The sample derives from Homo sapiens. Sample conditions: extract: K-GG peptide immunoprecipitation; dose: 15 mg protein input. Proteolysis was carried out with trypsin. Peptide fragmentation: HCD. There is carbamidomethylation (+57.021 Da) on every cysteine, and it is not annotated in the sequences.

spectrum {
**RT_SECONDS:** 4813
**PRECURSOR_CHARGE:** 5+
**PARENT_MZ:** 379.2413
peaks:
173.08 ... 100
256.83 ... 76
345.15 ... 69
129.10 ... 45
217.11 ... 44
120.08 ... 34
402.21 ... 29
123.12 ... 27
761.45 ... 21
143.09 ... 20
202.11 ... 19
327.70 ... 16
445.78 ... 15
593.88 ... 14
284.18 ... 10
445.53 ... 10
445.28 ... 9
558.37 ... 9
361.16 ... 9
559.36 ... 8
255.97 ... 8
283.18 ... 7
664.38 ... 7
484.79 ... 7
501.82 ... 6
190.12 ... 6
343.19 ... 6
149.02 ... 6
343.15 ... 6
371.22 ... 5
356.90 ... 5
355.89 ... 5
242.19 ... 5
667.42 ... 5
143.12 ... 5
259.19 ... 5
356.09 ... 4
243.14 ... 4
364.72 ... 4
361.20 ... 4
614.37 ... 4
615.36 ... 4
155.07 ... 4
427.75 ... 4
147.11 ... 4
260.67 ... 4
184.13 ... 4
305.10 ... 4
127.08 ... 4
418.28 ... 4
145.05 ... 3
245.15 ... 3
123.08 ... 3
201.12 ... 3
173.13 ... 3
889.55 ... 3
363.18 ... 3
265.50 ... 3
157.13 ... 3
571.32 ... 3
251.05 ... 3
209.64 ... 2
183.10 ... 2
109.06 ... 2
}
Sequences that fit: {"IFKGIFAIIKPFLKEK": "90%"}
Modified residues: none
Theoretical neutral mass: 1891.1699 Da
Precursor mass error: +0.1 ppm
Share of listed intensity explained: 22%
Source protein: Alpha-tocopherol transfer protein-like (TTPAL, Q9BTX7)
Location: 231-246
Marked peaks: immonium F at 120.08; y1-H2O at 129.10; y1 at 147.11; y7^2+ at 445.28; b8^2+ at 445.78; y8^2+ at 501.82; y9^2+ at 558.37; b5 at 559.36; y10^2+ at 593.88; y11^2+ at 667.42; y6 at 761.45; y7 at 889.55